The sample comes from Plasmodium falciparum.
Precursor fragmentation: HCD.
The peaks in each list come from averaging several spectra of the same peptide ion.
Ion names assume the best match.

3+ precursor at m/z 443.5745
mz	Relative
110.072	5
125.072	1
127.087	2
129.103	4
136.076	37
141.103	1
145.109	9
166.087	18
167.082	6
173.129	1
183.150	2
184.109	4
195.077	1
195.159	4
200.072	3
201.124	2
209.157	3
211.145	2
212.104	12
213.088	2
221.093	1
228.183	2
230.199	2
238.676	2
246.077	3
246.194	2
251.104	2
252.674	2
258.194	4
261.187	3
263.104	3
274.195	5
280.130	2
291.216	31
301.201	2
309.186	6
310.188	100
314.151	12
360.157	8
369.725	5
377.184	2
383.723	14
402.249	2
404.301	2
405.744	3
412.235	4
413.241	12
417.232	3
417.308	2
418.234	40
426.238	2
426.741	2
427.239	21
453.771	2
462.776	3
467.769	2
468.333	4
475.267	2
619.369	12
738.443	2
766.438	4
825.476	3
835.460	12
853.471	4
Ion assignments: 310.188 is b(3)++; 418.234 is b(5)-H2O++; 427.239 is b(5)++; 166.087 is y(1); 383.723 is b(4)++; 212.104 is int(PN); 835.460 is b(5)-H2O; 619.369 is b(3); 145.109 is whole tag; 360.157 is y(3)-NH3; 853.471 is b(5); 766.438 is b(4); 184.109 is int(PN-CO); 825.476 is a(5); 209.157 is b(1)++; 263.104 is y(2)-NH3; 738.443 is a(4); 467.769 is b(6)-H2O++; 280.130 is y(2); 417.308 is b(1); 377.184 is y(3); 252.674 is b(2)++
Matches:
#1 [iTRAQ4plex]-K[iTRAQ4plex]SDFSVPNF - 0.99
Modifications: an iTRAQ 4-plex tag on the N-terminus and an iTRAQ 4-plex tag on K1 | Calculated monoisotopic mass: 1327.7016 Da | Bonds covered: 8 of 8